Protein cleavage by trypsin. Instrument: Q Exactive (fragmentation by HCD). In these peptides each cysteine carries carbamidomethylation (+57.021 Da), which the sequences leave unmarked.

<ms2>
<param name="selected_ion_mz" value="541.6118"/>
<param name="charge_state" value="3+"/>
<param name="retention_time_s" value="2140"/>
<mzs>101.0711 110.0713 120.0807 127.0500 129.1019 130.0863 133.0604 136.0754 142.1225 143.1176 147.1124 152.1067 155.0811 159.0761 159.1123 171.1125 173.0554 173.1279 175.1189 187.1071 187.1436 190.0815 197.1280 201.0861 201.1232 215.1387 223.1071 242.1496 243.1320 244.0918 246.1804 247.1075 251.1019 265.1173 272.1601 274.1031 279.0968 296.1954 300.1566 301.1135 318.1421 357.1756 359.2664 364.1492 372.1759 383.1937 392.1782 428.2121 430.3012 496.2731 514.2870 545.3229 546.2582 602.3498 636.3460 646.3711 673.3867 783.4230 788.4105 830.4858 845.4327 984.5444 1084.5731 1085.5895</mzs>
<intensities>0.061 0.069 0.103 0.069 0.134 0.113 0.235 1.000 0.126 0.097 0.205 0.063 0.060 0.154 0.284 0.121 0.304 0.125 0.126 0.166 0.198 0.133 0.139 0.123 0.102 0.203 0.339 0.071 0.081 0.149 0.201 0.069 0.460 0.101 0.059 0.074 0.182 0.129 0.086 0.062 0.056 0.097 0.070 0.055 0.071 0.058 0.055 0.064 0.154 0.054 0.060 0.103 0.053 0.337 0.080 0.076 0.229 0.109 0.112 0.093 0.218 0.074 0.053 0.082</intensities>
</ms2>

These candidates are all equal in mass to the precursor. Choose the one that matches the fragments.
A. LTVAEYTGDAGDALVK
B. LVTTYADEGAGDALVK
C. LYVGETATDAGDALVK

Select A (LTVAEYTGDAGDALVK). Per candidate, the matched b and y ions number 11 for A, 7 for B and 8 for C.

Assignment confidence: 0.99
Fragment matches:
* 129.1019 = y1-H2O
* 130.0863 = y1-NH3
* 136.0754 = immonium Y
* 147.1124 = y1
* 187.1436 = a2
* 197.1280 = b2-H2O
* 215.1387 = b2
* 244.0918 = internal-GDA
* 246.1804 = y2
* 272.1601 = internal-TVA
* 274.1031 = internal-TGD
* 296.1954 = b3-H2O
* 300.1566 = internal-VAE
* 301.1135 = internal-GDAG
* 357.1756 = internal-GDAL
* 359.2664 = y3
* 364.1492 = internal-AEY
* 430.3012 = y4
* 496.2731 = b5-H2O
* 514.2870 = b5
* 545.3229 = y5
* 602.3498 = y6
* 673.3867 = y7
* 788.4105 = y8
* 845.4327 = y9